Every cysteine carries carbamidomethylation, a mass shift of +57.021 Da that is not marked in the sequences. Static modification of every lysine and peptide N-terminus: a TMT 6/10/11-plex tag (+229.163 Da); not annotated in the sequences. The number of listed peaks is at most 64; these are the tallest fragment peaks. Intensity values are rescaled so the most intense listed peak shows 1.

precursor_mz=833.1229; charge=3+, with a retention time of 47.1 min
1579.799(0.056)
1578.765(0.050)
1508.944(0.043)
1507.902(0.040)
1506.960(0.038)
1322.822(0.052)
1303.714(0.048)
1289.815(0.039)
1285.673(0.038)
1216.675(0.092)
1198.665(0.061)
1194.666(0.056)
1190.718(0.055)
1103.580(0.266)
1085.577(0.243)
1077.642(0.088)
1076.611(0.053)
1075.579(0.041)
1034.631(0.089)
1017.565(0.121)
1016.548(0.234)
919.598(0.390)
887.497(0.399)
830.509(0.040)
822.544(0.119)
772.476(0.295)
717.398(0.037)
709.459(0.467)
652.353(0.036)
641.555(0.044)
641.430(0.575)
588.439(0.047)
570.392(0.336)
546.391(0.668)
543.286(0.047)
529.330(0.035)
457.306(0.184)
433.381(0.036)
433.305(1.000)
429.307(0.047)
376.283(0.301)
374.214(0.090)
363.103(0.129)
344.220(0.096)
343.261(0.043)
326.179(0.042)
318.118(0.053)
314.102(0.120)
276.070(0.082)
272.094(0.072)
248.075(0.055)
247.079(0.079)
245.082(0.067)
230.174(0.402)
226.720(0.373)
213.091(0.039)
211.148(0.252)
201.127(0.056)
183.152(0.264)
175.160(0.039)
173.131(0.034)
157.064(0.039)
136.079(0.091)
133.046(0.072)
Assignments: 376.283 = y1, 433.305 = y2, 546.391 = y3, 709.459 = y4, 822.544 = y5, 919.598 = y6, 1034.631 = y7, 1194.666 = y8, 344.220 = b1, 457.306 = b2, 570.392 = b3, 641.430 = b4, 772.476 = b5, 887.497 = b6, 1016.548 = b7, 1103.580 = b8, 1216.675 = b9, 1303.714 = b10, 1578.765 = b12, 1085.577 = b8-H2O, 1198.665 = b9-H2O, 429.307 = a2, 1075.579 = a8, 173.131 = int SL-CO, 183.152 = int PL-CO, 201.127 = int SL, 211.148 = int PL, 213.091 = int DP, 245.082 = int DE, 247.079 = int MD, 248.075 = int SC, 276.070 = int CD, 318.118 = int AMD, 326.179 = int DPL, 363.103 = int SCD, 374.214 = int PLY, 133.046 = C(cam) immonium, 136.079 = Y immonium, 230.174 = cleaved tag, 1017.565 = b7 iso1
Candidate: NLLAMDESLSCDPLYLGK
Confidence: near certain
Modified residues: only the fixed ones
Elemental formula: C104[13C]8H183N23[15N]2O34S2
Calculated monoisotopic mass: 2496.3010 Da
Intensity explained: 84%
Stretches of unproven order: none

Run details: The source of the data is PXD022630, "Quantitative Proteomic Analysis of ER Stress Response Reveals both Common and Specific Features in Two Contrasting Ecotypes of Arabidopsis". The sample analysed here came from Arabidopsis thaliana. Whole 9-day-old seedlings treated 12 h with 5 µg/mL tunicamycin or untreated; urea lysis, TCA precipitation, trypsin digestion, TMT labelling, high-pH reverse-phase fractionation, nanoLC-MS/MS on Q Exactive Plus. Sample details: material: whole seedlings. The digesting enzyme was trypsin. The fragmentation method was HCD.